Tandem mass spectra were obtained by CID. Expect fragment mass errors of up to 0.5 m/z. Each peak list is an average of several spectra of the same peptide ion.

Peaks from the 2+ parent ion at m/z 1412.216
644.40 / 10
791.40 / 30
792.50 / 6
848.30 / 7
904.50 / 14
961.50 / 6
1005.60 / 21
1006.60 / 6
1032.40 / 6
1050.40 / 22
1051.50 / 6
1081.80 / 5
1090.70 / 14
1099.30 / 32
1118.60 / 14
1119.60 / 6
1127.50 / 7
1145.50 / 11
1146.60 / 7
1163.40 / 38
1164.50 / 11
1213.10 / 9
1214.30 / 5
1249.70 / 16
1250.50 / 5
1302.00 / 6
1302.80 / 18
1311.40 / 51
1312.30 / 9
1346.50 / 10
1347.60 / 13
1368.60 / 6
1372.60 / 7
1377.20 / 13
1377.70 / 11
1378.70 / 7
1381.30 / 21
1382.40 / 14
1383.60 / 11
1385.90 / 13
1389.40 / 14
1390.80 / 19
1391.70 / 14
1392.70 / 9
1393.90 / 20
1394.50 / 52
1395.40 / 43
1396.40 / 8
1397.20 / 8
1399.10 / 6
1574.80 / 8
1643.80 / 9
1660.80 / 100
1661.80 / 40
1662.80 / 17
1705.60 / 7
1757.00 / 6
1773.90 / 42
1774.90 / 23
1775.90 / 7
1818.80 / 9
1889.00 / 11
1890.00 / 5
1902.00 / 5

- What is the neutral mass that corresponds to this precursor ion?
  Evaluating 2 × (m/z − 1.00728) gives 2822.417 Da.

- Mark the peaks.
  [(644.40, "y5+"), (791.40, "y6+"), (792.50, "y6+ isotope"), (904.50, "y7+"), (1005.60, "y8+"), (1006.60, "y8+ isotope"), (1032.40, "b10-H2O+"), (1050.40, "b10+"), (1051.50, "b10+ isotope"), (1099.30, "y18++"), (1118.60, "y9+"), (1119.60, "y9+ isotope"), (1145.50, "b11-H2O+"), (1163.40, "b11+"), (1164.50, "b11+ isotope"), (1213.10, "y20++"), (1249.70, "y10+"), (1250.50, "y10+ isotope"), (1311.40, "y22++"), (1377.70, "y11+"), (1378.70, "y11+ isotope"), (1574.80, "b14+"), (1643.80, "y13-NH3+"), (1660.80, "y13+"), (1661.80, "y13+ isotope"), (1757.00, "y14-NH3+"), (1773.90, "y14+"), (1774.90, "y14+ isotope"), (1818.80, "b16+"), (1889.00, "y15+"), (1890.00, "y15+ isotope"), (1902.00, "b17-H2O+")]

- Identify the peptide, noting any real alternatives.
  - TTPVIDGHNDLPWQMLTLFNNQLR - very strong

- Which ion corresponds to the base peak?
  That's y13+ at m/z 1660.80, in other words the last 13 residues (PWQMLTLFNNQLR), charge 1+.